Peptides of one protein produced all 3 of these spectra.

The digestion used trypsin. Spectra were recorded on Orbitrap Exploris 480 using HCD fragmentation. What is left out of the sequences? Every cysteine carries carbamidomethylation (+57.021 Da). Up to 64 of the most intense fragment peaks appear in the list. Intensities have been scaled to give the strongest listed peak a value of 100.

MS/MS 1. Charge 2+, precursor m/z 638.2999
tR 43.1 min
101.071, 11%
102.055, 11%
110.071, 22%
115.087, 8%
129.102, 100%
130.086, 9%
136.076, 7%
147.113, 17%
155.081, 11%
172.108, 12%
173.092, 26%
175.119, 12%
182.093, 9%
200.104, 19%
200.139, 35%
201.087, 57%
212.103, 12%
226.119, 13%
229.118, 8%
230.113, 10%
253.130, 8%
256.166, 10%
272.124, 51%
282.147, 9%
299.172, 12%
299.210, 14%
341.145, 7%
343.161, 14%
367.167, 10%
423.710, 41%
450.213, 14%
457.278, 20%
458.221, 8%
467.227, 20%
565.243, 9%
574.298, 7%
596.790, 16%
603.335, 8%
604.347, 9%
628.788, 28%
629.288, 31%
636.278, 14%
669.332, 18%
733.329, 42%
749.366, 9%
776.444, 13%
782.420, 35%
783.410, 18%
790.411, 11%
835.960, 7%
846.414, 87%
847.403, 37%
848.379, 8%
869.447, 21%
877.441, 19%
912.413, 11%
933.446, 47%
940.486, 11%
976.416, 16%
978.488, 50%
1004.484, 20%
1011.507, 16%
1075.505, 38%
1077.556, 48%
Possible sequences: {"AEAASPLM[Oxidation]NEAR": "good"}
Annotation:
m/z 846.41: y7
m/z 201.09: b2
m/z 272.12: b3
m/z 933.45: y8
m/z 423.71: y7²⁺
m/z 782.42: y7-CH4SO
m/z 173.09: a2
m/z 869.45: y8-CH4SO
m/z 1004.48: y9
m/z 467.23: y8²⁺
m/z 343.16: b4
m/z 636.28: y5
m/z 212.10: internal AAS-H2O
m/z 175.12: y1
m/z 102.06: imm E
m/z 940.49: y9-CH4SO
m/z 230.11: internal AAS
m/z 749.37: y6
m/z 458.22: y8-H2O²⁺
Likely interfering peptide: AKVTSGEFPNVK, 2+, precursor 638.85. Ions: y1 147.11, b2 200.14, b3 299.21, y4 457.28, y5 604.35, y7 790.41, y8 877.44, y9 978.49, y10 1077.56

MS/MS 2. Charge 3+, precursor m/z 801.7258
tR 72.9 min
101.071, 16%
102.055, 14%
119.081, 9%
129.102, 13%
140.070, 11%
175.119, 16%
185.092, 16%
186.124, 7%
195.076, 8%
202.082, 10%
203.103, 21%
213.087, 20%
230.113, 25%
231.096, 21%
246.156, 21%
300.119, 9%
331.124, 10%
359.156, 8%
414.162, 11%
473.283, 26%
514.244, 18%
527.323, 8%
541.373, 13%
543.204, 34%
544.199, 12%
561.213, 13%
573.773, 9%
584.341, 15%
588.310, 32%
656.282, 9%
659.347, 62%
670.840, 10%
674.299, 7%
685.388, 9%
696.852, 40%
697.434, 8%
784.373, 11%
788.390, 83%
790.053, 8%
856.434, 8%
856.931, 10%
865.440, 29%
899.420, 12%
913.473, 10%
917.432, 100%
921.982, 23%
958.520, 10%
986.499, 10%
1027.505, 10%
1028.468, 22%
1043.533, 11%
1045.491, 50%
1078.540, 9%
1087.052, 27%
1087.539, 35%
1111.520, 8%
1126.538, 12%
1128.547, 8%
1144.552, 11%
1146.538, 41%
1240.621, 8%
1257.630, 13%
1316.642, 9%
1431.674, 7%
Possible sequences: {"ETSNELGKLDGLTQEEADNIAR": "firm"}
Annotation:
m/z 917.43: y8
m/z 788.39: y7
m/z 659.35: y6
m/z 1045.49: y9
m/z 1146.54: y10
m/z 543.20: b5-H2O
m/z 588.31: y5
m/z 865.44: y16²⁺
m/z 473.28: y4
m/z 230.11: internal TQ
m/z 921.98: y17²⁺
m/z 1028.47: y9-NH3
m/z 203.10: a2
m/z 246.16: y2
m/z 231.10: b2
m/z 213.09: b2-H2O
m/z 514.24: y9-H2O²⁺
m/z 175.12: y1
m/z 101.07: imm Q
m/z 102.06: a1
m/z 1257.63: b12
m/z 561.21: b5
m/z 1126.54: b11-H2O
m/z 899.42: y8-H2O
m/z 1144.55: b11
m/z 1043.53: y19²⁺
m/z 414.16: b4-H2O
m/z 986.50: y18²⁺
m/z 331.12: internal SNE
m/z 913.47: y17-NH3²⁺
m/z 202.08: internal SN
m/z 856.93: y16-NH3²⁺
m/z 670.84: b13-H2O²⁺
m/z 656.28: b6-H2O
m/z 1316.64: y12
m/z 300.12: b3-H2O
m/z 573.77: y10²⁺
m/z 856.43: y16-H2O²⁺
m/z 359.16: internal TQE
m/z 674.30: b6
m/z 186.12: internal GK
m/z 1431.67: y13

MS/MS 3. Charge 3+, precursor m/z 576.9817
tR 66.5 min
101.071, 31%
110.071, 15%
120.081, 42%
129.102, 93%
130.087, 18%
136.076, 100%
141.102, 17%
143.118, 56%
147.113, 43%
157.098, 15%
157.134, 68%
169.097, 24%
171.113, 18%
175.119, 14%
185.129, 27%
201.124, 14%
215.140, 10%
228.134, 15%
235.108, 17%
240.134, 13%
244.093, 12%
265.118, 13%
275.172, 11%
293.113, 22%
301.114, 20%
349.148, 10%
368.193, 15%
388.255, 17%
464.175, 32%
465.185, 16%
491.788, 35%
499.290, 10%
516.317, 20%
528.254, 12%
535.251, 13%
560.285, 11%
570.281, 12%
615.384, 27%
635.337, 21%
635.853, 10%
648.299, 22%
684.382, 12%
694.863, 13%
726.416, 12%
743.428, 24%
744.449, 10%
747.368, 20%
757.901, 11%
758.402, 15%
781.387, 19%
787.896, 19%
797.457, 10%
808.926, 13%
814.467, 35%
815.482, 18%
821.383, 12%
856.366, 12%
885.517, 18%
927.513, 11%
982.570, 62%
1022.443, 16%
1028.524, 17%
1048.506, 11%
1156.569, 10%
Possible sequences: {"ALYGQDVPAAQVQLQK": "firm"}
Annotation:
m/z 136.08: imm Y
m/z 129.10: y1-H2O
m/z 157.13: a2
m/z 982.57: y9
m/z 147.11: y1
m/z 491.79: y9²⁺
m/z 464.18: internal YGQD
m/z 101.07: imm Q
m/z 185.13: b2
m/z 615.38: y5
m/z 169.10: internal PA
m/z 648.30: b6
m/z 516.32: y4
m/z 301.11: internal GQD
m/z 747.37: b7
m/z 130.09: y1-NH3
m/z 885.52: y8
m/z 141.10: internal PA-CO
m/z 388.26: y3
m/z 228.13: internal QV
m/z 368.19: internal PAAQ
m/z 240.13: internal PAA
m/z 726.42: y6-NH3
m/z 244.09: internal QD
m/z 275.17: y2
m/z 499.29: y4-NH3
m/z 349.15: internal YGQ
m/z 797.46: y7-NH3

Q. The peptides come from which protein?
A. Arginine--tRNA ligase (argS, A0A6N2UXY6, Bacteroides intestinalis).

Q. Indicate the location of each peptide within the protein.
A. ALYGQDVPAAQVQLQK (17-32), AEAASPLMNEAR (232-243), ETSNELGKLDGLTQEEADNIAR (427-448).

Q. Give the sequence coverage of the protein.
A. They account for 50 of the protein's 605 residues (8%).